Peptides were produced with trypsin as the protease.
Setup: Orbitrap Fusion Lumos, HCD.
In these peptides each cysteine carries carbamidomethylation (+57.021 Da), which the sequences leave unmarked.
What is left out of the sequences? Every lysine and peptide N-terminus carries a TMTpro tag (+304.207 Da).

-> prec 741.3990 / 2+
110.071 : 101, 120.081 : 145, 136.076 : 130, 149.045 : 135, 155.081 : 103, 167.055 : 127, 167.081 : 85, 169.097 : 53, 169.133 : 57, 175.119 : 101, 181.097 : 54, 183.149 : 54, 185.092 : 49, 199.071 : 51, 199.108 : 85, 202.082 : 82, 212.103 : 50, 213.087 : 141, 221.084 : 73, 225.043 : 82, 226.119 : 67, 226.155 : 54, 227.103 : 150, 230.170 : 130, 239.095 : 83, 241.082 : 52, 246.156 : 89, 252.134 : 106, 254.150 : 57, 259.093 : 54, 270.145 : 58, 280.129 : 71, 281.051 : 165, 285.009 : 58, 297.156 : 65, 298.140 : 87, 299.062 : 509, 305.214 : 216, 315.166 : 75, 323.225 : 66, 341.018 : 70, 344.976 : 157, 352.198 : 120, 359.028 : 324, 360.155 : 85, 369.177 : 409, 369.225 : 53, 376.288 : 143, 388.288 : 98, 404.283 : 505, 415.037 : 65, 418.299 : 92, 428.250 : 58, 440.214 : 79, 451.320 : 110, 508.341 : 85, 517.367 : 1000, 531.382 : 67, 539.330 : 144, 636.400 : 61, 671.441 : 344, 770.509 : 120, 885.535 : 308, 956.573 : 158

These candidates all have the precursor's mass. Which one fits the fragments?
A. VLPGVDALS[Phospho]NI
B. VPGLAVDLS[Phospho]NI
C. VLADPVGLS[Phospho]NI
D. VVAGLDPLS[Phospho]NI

Pick A, VLPGVDALS[Phospho]NI.

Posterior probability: 99%
What each peak is: b(2) at 517.37, b(1) at 404.28, internal-PGVD at 369.18, b(4) at 671.44, b(6) at 885.54, cleaved tag at 305.21, b(7) at 956.57, a(1) at 376.29, b(5) at 770.51, internal-PGVDA at 440.21, y(3)-H3PO4 at 315.17, y(4)-H3PO4 at 428.25, internal-PGV at 254.15